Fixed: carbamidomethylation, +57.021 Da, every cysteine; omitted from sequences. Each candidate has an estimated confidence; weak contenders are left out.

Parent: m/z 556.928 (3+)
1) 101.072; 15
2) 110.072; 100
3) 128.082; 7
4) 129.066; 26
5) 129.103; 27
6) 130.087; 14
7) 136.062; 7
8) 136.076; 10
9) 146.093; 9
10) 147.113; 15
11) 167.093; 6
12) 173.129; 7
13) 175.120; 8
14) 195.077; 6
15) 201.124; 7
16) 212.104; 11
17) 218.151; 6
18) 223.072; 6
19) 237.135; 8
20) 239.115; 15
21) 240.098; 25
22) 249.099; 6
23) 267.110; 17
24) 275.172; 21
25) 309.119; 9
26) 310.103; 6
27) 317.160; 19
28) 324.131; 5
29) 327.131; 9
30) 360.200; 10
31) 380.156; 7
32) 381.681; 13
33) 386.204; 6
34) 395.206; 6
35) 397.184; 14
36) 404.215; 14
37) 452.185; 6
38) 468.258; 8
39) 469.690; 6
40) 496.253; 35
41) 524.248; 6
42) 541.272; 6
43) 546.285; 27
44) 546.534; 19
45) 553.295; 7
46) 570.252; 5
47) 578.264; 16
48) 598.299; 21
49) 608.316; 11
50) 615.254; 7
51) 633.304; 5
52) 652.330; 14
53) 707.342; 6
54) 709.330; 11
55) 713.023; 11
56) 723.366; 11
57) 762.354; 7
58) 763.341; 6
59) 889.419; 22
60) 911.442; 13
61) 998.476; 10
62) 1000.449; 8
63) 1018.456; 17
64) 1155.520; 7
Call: QQSAVHEYQGHEGAK [99%]
Modified residues: none; Calculated monoisotopic mass: 1667.7652 Da; Share of listed intensity explained: 68%; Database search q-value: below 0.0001; Protein's organism: Neurospora crassa; Measured neutral mass: 1667.762 Da
Assigned peaks: 101.072 is a(1) | 110.072 is imm. H | 129.066 is int GA | 129.103 is y(1)-H2O | 130.087 is y(1)-NH3 | 136.076 is imm. Y | 147.113 is y(1) | 201.124 is y(2)-NH3 | 218.151 is y(2) | 237.135 is int VH | 239.115 is b(2)-H2O | 240.098 is b(2)-NH3 | 249.099 is int HE-H2O | 267.110 is int HE | 275.172 is y(3) | 317.160 is b(6)-H2O^2 | 324.131 is int GHE | 327.131 is b(3)-NH3 | 381.681 is b(7)-H2O^2 | 386.204 is y(4)-H2O | 395.206 is int SAVH | 397.184 is b(4)-H2O | 404.215 is y(4) | 496.253 is b(5)-H2O | 524.248 is y(5)-NH3 | 541.272 is y(5) | 578.264 is y(10)^2 | 598.299 is y(6) | 709.330 is y(7)-NH3 | 762.354 is b(7)-H2O | 763.341 is b(7)-NH3 | 889.419 is y(8) | 1000.449 is y(9)-H2O | 1018.456 is y(9) | 1155.520 is y(10)

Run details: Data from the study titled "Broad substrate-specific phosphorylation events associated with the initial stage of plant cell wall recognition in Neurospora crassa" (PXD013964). Source organism: Neurospora crassa. The digestion used trypsin. What were the spectra measured on? Q Exactive.